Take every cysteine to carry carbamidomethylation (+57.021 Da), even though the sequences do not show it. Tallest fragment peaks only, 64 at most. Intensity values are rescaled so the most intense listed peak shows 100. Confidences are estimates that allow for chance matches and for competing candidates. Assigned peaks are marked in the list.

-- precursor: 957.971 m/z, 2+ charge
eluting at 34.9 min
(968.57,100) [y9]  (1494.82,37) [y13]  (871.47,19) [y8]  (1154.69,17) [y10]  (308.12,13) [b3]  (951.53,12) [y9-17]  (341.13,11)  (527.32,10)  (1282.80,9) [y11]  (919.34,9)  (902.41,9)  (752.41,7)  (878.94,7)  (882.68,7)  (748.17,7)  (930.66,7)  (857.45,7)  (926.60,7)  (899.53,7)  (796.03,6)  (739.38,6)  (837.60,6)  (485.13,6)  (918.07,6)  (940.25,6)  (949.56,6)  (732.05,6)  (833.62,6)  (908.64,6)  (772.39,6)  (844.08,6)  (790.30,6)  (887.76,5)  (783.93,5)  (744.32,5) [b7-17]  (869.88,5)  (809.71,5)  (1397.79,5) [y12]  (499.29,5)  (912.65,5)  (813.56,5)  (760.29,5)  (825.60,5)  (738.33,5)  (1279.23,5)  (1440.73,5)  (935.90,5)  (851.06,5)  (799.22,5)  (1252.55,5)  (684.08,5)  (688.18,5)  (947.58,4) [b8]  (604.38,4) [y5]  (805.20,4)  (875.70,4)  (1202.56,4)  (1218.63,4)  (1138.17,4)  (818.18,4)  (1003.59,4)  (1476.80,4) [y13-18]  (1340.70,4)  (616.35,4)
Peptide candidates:
1. SYGIPDQWPPAVTEQAR | 0.99
Modifications: none; Share of listed intensity explained: 44%

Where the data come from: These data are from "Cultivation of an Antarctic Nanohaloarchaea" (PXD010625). Sample conditions: run type: fraction series; organism: Candidatus Nanohaloarchaeum antarcticus with Halorubrum lacusprofundi (enrichment co-culture); material: cells (whole cell protein extract); extract: SDS-PAGE gel slice, in-gel trypsin digest; fraction: gel slice 95-175 kDa. Digest: trypsin. The mass spectrometer was Orbitrap Fusion Lumos. Fragment m/z values are accurate only to about 0.5.